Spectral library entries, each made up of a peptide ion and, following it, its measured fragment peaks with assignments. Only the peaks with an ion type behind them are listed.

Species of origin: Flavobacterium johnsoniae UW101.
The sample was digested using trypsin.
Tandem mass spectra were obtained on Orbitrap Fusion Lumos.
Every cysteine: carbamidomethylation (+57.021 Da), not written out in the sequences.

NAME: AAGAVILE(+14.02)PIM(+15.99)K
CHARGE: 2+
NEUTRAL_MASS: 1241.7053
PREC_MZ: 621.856
115.086(17) a(2)
129.101(79) y(1)-H2O
143.080(13) b(2)
147.112(18) y(1)
200.102(65) b(3)
228.133(25) internal-GAV
230.149(18) y(2)-CH4SO
243.144(38) a(4)
271.139(65) b(4)
294.146(39) y(2)
299.170(24) internal-AGAV
342.212(13) a(5)
358.179(15) internal-PIM(+15.99)
370.206(27) b(5)
440.284(41) y(4)-CH4SO
483.290(10) b(6)
504.283(100) y(4)
647.338(23) y(5)
696.427(19) y(6)-CH4SO
760.421(35) y(6)
809.508(36) y(7)-CH4SO
873.507(52) y(7)
972.582(11) y(8)
How sure: fairly high, 90%

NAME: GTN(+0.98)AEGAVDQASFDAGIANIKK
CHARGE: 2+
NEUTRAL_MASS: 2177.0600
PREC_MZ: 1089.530
159.076(18) b(2)
186.086(23) internal-AN
187.070(23) internal-N(+0.98)A
228.133(17) internal-NI
256.092(53) b(3)-H2O
258.107(26) internal-AEG
274.102(57) b(3)
275.207(40) y(2)
316.113(17) internal-N(+0.98)AE
327.128(17) b(4)-H2O
343.160(19) internal-VDQ
345.139(41) b(4)
373.134(21) internal-N(+0.98)AEG
388.291(19) y(3)
402.160(18) internal-DQAS
456.170(25) b(5)-H2O
474.182(20) b(5)
502.333(47) y(4)
513.192(17) b(6)-H2O
573.369(70) y(5)
584.228(51) b(7)-H2O
602.240(31) b(7)
743.474(65) y(7)
814.510(100) y(8)
929.536(41) y(9)
1076.605(30) y(10)
1163.634(94) y(11)
1234.672(79) y(12)
1345.703(41) y(13)-NH3
1362.727(39) y(13)
1477.755(83) y(14)
1576.821(45) y(15)
1704.879(26) y(17)
How sure: high, 98%